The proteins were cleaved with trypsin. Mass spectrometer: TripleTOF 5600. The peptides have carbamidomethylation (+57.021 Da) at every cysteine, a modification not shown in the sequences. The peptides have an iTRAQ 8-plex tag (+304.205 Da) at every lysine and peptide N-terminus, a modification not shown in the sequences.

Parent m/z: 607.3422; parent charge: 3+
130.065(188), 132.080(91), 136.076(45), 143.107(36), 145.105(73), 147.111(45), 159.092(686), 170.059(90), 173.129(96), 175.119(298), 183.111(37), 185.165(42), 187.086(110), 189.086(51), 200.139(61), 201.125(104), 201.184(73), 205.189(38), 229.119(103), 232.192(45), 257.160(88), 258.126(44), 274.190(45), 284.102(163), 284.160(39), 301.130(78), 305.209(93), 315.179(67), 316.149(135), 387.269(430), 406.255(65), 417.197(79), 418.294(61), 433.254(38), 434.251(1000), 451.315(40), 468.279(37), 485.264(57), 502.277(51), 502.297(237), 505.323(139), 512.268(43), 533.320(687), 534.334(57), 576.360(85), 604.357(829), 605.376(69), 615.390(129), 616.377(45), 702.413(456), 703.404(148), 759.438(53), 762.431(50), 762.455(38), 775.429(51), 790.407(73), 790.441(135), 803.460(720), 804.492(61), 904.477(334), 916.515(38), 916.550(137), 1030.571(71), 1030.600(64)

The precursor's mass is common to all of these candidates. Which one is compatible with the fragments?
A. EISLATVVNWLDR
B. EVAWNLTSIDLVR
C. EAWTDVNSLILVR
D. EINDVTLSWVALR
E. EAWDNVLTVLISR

B
Matched b and y ions stand at 2 for A, 14 for B, 4 for C, 2 for D and 2 for E.

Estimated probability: 0.99
Peak annotations:
| m/z | ion |
|---|---|
| 159.09 | imm(W) |
| 173.13 | internal SI-CO |
| 175.12 | y1 |
| 183.11 | internal SI-H2O |
| 189.09 | internal TS |
| 201.13 | internal SI |
| 229.12 | internal ID |
| 257.16 | y2-NH3 |
| 274.19 | y2 |
| 301.13 | internal WN |
| 305.21 | intact tag |
| 316.15 | internal SID |
| 387.27 | y3 |
| 406.26 | a1 |
| 417.20 | internal TSID |
| 434.25 | b1 |
| 485.26 | y4-NH3 |
| 502.30 | y4 |
| 505.32 | a2 |
| 533.32 | b2 |
| 576.36 | a3 |
| 604.36 | b3 |
| 615.39 | y5 |
| 702.41 | y6 |
| 790.44 | b4 |
| 803.46 | y7 |
| 904.48 | b5 |
| 916.55 | y8 |
| 1030.60 | y9 |